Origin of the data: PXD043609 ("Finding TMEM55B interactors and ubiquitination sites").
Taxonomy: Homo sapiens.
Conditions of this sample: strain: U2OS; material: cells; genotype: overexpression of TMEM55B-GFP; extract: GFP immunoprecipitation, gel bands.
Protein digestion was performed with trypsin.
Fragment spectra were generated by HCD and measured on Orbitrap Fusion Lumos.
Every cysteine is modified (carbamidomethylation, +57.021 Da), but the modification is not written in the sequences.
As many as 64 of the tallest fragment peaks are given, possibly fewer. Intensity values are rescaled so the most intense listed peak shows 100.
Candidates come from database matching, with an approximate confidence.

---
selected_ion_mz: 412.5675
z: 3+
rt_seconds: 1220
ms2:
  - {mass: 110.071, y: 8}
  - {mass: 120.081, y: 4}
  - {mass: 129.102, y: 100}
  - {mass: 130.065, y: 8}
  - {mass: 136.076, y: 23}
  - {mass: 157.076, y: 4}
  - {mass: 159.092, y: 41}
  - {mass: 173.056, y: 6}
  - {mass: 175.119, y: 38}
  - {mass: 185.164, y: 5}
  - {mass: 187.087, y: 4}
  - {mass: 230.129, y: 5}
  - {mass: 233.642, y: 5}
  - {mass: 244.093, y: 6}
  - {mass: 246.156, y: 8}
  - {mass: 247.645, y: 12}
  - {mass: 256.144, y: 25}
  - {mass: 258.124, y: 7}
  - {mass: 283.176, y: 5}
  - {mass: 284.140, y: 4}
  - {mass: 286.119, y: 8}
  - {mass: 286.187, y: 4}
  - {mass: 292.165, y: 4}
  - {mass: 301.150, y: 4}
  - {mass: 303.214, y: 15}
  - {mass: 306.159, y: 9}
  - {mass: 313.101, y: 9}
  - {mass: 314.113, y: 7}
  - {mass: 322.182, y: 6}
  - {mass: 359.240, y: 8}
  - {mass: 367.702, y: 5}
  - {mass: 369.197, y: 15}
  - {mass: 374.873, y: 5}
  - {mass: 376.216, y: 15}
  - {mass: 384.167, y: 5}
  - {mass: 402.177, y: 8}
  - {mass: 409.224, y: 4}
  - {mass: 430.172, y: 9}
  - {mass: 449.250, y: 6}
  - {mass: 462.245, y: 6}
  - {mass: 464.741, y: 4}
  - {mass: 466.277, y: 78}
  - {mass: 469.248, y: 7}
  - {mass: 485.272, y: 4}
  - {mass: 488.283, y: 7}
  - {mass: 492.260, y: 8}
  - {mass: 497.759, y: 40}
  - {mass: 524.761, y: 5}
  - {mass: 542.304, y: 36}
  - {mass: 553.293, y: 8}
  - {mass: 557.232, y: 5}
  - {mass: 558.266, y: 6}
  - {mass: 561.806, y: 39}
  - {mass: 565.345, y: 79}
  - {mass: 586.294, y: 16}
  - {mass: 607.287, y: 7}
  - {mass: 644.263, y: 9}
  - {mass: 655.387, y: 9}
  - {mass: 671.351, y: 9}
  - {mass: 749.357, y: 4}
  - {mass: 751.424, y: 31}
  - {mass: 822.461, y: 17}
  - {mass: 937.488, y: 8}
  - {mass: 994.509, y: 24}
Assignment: LKGDAWVYKR
Est. probability: 0.99
Calculated monoisotopic mass: 1234.6822 Da; Precursor error: -1.3 ppm; Share of listed intensity explained: 59%; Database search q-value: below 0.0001; From protein: Maternal embryonic leucine zipper kinase (MELK, Q14680); Position in protein: 631-640; Species: Homo sapiens; Observed mass: 1234.681 Da; Residues the ladder does not order: none
Peak annotations:
  136.076 imm. Y
  159.092 imm. W
  173.056 GD internal
  175.119 y1
  230.129 AW-CO internal
  233.642 y3++
  244.093 GDA internal
  258.124 AW internal
  283.176 y4++
  286.187 y2-NH3
  292.165 YK internal
  301.150 KGD internal
  303.214 y2
  367.702 y5-NH3++
  374.873 y9+++
  376.216 y5++
  430.172 GDAW internal
  449.250 y3-NH3
  466.277 y3
  469.248 y7++
  485.272 b5
  497.759 y8++
  553.293 y9-NH3++
  561.806 y9++
  565.345 y4
  671.351 b6
  751.424 y5
  822.461 y6
  937.488 y7
  994.509 y8